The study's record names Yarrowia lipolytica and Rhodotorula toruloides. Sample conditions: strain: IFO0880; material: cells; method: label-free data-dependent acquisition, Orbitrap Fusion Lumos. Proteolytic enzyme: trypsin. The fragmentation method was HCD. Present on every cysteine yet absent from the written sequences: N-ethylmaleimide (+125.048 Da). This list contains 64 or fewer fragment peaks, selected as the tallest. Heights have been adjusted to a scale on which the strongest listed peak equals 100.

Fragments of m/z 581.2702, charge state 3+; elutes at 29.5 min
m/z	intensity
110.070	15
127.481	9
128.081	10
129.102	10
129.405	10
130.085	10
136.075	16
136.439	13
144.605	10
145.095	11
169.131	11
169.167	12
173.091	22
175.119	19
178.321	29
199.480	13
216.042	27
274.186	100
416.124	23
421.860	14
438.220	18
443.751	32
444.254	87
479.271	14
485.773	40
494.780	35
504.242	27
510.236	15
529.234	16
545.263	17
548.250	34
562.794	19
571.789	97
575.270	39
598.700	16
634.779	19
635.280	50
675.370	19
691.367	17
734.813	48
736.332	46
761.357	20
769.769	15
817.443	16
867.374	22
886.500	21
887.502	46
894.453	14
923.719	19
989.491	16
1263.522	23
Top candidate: VGGHKPPSDMTMDDVR, 90%
Modified residues: none
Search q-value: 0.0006
Protein match: Short-chain dehydrogenase/reductase SDR family protein (FGENESH: predicted gene_1.829, A0A0K3C7Y8)
Species: Rhodotorula toruloides
Measured neutral mass: 1740.789 Da
Cleavage: one end was not made by the enzyme
Residues whose order the peaks leave open: H4-K5, P6-D9
Matched peaks: 110.070 -> imm(H), 129.102 -> a2, 175.119 -> y1, 274.186 -> y2, 438.220 -> b9^2, 479.271 -> b5, 504.242 -> y4, 510.236 -> y13^3, 545.263 -> b11-H2O^2, 548.250 -> y15^3, 575.270 -> parent-H2O^3, 635.280 -> y5, 734.813 -> b14^2, 736.332 -> y6, 867.374 -> y7, 1263.522 -> y11